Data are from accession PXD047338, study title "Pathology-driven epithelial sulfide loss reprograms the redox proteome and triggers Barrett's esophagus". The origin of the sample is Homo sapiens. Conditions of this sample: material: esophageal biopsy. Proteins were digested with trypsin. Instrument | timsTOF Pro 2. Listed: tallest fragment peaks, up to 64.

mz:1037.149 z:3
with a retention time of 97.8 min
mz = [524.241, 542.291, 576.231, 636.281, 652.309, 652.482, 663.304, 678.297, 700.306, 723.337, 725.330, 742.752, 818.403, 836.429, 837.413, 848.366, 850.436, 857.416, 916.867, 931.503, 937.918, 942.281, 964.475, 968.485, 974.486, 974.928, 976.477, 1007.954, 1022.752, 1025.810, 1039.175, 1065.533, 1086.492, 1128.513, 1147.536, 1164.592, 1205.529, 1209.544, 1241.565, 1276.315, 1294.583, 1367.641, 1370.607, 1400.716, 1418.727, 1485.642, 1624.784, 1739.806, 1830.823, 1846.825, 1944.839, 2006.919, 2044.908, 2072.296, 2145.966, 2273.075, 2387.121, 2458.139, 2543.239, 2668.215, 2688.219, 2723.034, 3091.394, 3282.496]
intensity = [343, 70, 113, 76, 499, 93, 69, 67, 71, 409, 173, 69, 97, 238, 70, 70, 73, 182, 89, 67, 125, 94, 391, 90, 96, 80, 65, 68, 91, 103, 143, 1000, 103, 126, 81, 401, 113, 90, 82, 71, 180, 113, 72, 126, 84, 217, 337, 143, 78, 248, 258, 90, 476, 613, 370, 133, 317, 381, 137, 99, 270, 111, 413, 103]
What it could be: {"IM(+15.99)DPYKASYGVEDPEYAVTQLAQTTM(+15.99)R": "very strong, 99%"}
Modifications: oxidation on M2 and oxidation on M26
Monoisotopic mass: 3108.4420 Da
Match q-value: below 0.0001
Protein match: Stomatin-like protein 2, mitochondrial (STOML2, Q9UJZ1)
Residues: 109-135
Annotation: {"y4": 524.241, "b5": 636.281, "y5": 652.309, "y6": 723.337, "y7-H2O": 818.403, "y7": 836.429, "b16++": 937.918, "y8": 964.475, "y9": 1065.533, "b20-H2O++": 1128.513, "y10": 1164.592, "b11": 1241.565, "y24++": 1367.641, "b12": 1370.607, "b13": 1485.642, "y14": 1624.784, "y15": 1739.806, "y18-H2O": 2006.919, "b18": 2044.908, "b19": 2145.966, "b21": 2387.121, "b22": 2458.139}